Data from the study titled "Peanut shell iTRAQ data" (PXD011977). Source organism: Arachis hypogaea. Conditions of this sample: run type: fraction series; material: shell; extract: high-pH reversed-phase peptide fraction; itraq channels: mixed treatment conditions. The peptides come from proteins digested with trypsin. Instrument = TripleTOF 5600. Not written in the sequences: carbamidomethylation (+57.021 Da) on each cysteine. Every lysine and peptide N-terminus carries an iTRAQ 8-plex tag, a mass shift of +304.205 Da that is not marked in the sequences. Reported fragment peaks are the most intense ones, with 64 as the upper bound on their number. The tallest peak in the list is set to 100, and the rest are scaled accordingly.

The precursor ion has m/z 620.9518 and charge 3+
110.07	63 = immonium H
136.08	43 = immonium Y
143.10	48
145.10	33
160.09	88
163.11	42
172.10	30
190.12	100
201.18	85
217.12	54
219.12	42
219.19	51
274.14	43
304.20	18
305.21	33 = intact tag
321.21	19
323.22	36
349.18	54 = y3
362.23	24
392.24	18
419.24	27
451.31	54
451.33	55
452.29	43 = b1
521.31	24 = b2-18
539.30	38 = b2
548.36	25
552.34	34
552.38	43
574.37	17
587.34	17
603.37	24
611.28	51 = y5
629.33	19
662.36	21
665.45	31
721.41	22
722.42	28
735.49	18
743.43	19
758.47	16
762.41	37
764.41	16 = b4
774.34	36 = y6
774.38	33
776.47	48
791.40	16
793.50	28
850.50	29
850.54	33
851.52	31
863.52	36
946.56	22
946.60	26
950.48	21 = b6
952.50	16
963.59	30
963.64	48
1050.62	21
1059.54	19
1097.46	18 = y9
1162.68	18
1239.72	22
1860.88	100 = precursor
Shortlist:
#1 FSPQEGHYFDSSR, probability 0.99
Formula: C76[13C]7H117N22[15N]O26
Monoisotopic mass: 1859.8745 Da
Error: -22.0 ppm
Matched intensity: 24%
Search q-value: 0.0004
Precursor neutral mass: 1859.834 Da